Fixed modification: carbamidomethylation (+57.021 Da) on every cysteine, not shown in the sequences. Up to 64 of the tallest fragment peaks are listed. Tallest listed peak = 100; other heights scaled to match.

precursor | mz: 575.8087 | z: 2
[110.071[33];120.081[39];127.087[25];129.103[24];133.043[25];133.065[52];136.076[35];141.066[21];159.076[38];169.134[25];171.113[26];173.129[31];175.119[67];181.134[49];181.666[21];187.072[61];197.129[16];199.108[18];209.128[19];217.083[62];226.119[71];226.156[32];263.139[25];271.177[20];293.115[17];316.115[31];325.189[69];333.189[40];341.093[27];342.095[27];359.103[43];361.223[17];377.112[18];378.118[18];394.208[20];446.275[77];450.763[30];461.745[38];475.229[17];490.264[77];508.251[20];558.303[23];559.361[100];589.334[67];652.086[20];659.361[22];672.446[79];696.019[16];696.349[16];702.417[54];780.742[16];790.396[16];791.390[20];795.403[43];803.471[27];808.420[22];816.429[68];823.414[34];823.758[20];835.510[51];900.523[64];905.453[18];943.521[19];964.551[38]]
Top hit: GEEYLILSAR
Confidence in the match: high
Mods: none; Chemical formula: C51H83N13O17; Intensity explained: 29%; Cleavages seen: 8 of 9; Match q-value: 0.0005; Protein: Co-chaperonin GroES (groES, P9WPE5); Residues: 83-92; Protein's organism: Mycobacterium tuberculosis; Neutral mass: 1149.603 Da; Residues the ladder does not order: G1-E2
What each peak is: 175.119 y1; 333.189 y3; 446.275 y4; 559.361 y5; 672.446 y6; 835.510 y7; 964.551 y8; 187.072 b2; 316.115 b3; 905.453 b8; 271.177 y5-H2O++; 159.076 a2; 136.076 imm. Y

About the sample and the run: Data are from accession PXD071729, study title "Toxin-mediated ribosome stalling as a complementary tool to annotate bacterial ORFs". Sample from Mycobacterium tuberculosis H37Rv. Protease: trypsin. Analysis was carried out on Orbitrap Eclipse.